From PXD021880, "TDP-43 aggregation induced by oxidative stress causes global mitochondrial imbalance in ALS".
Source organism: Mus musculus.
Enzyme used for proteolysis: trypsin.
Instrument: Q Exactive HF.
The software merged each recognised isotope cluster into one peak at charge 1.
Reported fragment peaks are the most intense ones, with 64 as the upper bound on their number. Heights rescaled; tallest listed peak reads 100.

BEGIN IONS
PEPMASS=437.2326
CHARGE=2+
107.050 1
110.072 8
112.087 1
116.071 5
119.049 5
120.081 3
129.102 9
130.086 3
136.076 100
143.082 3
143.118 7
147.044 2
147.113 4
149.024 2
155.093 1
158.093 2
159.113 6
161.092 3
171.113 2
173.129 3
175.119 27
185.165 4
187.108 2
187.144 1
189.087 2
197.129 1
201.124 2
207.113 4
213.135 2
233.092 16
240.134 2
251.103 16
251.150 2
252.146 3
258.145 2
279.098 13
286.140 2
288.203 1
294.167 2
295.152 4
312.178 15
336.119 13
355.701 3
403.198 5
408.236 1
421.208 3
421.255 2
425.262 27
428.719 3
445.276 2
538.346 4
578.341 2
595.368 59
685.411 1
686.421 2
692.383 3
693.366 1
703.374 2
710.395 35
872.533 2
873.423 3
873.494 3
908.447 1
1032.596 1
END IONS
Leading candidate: YN[+0.9840]GLIHR - near certain
Mods: deamidation on N2; Molecular formula: C39H60N12O11; Calculated mass: 872.4505 Da; Precursor error: +0.2 ppm; Share of listed intensity explained: 74%; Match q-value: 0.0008; Source protein: Large ribosomal subunit protein eL28 (Rpl28, P41105); Protein positions: 40-46; Protein's organism: Mus musculus; Order taken from the database: none
Annotation: imm H (110.07), imm R-NH3 (112.09), imm Y (136.08), internal GL-CO (143.12), y_1-NH3 (158.09), internal GL (171.11), y_1 (175.12), a_2 (251.10), internal IH (251.15), b_2 (279.10), internal N[+0.9840]GL (286.14), y_2-H2O (294.17), y_2-NH3 (295.15), y_2 (312.18), b_3 (336.12), y_6^2+ (355.70), y_3-NH3 (408.24), internal GLIH (421.26), y_3 (425.26), precursor-NH3^2+ (428.72), y_4 (538.35), y_5-NH3 (578.34), y_5 (595.37), y_6-NH3 (693.37), y_6 (710.40)